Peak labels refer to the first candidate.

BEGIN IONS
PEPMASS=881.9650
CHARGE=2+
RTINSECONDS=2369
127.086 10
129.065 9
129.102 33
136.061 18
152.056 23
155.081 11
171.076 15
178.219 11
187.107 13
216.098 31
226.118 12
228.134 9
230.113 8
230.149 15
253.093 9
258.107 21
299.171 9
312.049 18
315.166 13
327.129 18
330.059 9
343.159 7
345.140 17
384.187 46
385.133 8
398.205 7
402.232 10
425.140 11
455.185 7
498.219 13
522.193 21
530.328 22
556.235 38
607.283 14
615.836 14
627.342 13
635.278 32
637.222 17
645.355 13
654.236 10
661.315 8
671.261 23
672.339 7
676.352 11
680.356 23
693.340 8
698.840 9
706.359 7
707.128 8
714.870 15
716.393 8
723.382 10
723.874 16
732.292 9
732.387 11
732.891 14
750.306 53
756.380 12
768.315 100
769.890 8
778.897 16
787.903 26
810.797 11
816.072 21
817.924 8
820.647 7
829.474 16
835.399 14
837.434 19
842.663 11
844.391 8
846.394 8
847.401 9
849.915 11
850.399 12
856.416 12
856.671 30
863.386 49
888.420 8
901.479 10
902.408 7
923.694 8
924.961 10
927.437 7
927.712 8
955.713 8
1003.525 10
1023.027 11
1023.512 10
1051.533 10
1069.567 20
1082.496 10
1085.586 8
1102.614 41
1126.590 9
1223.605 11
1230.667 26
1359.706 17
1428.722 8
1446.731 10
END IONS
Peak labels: 230.149 is b(2), 299.171 is y(3)-18, 315.166 is int. AKD, 327.129 is int. QES-18, 345.140 is int. QES, 402.232 is b(4), 530.328 is b(5), 615.836 is b(12)^2+, 627.342 is b(6)-18, 645.355 is b(6), 661.315 is y(6), 672.339 is y(13)-18^2+, 680.356 is b(13)^2+, 714.870 is b(14)-18^2+, 716.393 is b(7), 723.874 is b(14)^2+, 778.897 is b(15)-18^2+, 787.903 is b(15)^2+, 829.474 is b(8), 837.434 is b(16)^2+, 847.401 is y(8), 1003.525 is b(10), 1085.586 is b(11)-17, 1102.614 is b(11), 1230.667 is b(12), 1359.706 is b(13), 1428.722 is b(14)-18, 1446.731 is b(14)
Best candidate: TKTAKDALSSVQESQVA (secure)
Modifications: none
Calculated mass: 1761.9109 Da
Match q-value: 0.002

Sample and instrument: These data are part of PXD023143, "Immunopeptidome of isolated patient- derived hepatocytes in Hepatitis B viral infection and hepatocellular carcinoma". Sample: Homo sapiens. Experimental condition: extract: HLA-I bound peptides (immunoprecipitation). Peptides analyzed as is, no protease digest. Fragmentation was carried out by HCD, with Orbitrap Fusion Lumos as the instrument.